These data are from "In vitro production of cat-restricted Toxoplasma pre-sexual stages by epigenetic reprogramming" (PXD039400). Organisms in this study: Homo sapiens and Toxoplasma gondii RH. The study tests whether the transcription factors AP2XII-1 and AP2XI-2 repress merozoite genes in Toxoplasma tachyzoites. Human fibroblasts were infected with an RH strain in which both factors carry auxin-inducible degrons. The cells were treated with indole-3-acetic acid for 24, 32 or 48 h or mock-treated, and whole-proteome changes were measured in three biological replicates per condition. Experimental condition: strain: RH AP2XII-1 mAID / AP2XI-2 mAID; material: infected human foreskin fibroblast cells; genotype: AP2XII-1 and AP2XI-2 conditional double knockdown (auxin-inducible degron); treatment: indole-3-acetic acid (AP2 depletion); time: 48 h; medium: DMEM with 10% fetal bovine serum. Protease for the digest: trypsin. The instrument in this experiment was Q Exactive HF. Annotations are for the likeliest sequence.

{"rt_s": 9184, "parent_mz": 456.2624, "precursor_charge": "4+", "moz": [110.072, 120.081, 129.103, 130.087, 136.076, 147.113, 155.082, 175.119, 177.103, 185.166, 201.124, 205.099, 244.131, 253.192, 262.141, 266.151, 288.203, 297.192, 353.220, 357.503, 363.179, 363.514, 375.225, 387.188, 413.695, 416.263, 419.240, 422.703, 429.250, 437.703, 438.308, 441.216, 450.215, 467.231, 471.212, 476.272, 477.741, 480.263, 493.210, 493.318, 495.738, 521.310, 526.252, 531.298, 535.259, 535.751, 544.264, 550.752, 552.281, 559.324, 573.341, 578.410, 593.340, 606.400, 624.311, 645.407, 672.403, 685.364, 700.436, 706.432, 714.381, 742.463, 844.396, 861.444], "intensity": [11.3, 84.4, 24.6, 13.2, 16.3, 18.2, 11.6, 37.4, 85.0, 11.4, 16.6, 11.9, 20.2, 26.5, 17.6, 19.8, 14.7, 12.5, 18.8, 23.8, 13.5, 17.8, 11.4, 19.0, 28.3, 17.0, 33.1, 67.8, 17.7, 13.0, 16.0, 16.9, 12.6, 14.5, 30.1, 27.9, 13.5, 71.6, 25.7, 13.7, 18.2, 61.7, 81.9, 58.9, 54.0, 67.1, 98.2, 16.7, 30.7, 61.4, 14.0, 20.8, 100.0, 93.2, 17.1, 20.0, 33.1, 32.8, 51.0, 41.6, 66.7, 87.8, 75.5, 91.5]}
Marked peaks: 110.072 imm(H); 120.081 imm(F); 129.103 y1-H2O; 130.087 y1-NH3; 147.113 y1; 244.131 y2-H2O; 262.141 y2; 266.151 internal PPA; 375.225 y3; 438.308 b4; 476.272 y4; 552.281 y9++; 606.400 b6; 714.381 y6; 861.444 y7
What it could be:
  LKVPPAINQFTHTLDK - 99%
Modified residues: none
Theoretical neutral mass: 1821.0149 Da
Mass error: +3.1 ppm
Intensity explained: 24%
Precursor neutral mass: 1821.020 Da
Order taken from the database: L1-P4, P5-A6, N8-Q9, T11-H12